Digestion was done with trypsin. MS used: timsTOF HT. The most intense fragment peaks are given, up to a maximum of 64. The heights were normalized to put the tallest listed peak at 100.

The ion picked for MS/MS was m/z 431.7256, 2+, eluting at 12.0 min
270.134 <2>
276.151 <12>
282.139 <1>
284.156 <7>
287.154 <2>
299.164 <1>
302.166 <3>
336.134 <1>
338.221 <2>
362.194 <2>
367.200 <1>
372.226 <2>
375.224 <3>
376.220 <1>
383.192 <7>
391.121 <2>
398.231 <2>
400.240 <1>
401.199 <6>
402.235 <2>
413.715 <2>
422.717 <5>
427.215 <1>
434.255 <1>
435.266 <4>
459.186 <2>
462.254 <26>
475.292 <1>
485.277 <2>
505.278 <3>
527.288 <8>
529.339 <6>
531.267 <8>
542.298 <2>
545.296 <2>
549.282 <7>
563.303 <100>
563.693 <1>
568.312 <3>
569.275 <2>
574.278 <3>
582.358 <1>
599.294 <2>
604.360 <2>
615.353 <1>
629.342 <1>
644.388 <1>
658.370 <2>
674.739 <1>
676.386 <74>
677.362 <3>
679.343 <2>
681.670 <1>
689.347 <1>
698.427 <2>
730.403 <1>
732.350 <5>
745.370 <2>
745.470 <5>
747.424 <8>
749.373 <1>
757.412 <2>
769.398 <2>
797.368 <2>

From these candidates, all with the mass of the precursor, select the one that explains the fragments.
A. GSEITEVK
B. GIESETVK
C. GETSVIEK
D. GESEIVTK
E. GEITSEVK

Candidate E. How many b and y ions does each candidate match? 1 for A, 1 for B, 2 for C, 1 for D and 5 for E.

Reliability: high, 95%
Annotated peaks:
375.224,y3
462.254,y4
563.303,y5
676.386,y6
401.199,b4
545.296,y5-H2O
658.370,y6-H2O
383.192,b4-H2O